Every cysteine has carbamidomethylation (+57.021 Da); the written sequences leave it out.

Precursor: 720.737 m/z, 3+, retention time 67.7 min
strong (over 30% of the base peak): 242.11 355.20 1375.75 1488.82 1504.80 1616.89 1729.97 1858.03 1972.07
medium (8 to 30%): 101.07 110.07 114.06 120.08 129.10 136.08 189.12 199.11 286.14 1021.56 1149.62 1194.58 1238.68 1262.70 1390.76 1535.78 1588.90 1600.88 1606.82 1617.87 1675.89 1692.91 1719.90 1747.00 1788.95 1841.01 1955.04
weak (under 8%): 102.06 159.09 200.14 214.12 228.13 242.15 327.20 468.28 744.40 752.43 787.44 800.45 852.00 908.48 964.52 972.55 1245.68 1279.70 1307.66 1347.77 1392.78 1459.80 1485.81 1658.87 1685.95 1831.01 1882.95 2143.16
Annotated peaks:
101.07	imm Q
102.06	imm E
110.07	imm H
114.06	b1
120.08	imm F
189.12	y2
200.14	int. NL-CO
214.12	a2
228.13	int. NL
242.11	b2
242.15	int. QI
286.14	y3-NH3
327.20	a3
355.20	b3
468.28	b4
1238.68	b10
1375.75	b11
1488.82	b12
1616.89	b13
1675.89	y14-NH3
1692.91	y14
1729.97	b14
1841.01	b15-NH3
1858.03	b15
1955.04	b16-NH3
1972.07	b16
Shortlist: {"[Acetyl]-AQILPIRFQEHLQLQNLG": "99%"}
Modifications: acetylation on the N-terminus
Theoretical neutral mass: 2159.1851 Da
Matched intensity: 61%
Bonds covered: 11 of 17
Measured neutral mass: 2159.189 Da
Order not shown by the fragments: P5-E10, L17-G18

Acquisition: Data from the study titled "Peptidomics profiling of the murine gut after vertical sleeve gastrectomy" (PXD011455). Origin (species): Mus musculus. Which protease was used? None; the peptides were measured undigested. Source instrument: Q Exactive.